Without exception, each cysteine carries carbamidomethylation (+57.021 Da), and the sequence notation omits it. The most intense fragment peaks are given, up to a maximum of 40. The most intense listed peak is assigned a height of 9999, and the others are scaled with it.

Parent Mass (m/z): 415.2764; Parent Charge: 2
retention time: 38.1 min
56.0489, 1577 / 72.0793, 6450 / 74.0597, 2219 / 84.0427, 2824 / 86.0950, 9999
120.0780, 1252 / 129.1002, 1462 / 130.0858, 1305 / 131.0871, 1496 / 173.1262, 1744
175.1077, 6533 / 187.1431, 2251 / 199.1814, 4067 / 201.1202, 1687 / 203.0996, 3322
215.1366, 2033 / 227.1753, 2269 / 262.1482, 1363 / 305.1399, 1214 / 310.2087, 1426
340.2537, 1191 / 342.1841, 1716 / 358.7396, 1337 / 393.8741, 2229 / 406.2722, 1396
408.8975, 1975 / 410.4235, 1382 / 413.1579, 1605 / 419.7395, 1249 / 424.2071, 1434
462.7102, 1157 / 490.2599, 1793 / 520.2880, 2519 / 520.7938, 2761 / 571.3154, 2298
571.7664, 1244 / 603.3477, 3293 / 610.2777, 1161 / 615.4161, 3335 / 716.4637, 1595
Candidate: no reliable match
Precursor neutral mass: 828.538 Da

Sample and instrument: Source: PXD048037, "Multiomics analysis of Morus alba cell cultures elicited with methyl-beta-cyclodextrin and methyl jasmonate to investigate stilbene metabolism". Taxonomy: Morus alba. Recorded for this sample: material: suspension culture cells; extract: total protein, phenol extraction, tryptic digest. The digest was prepared with trypsin. Recorded with CID fragmentation (instrument: 6550 iFunnel Q-TOF LC/MS).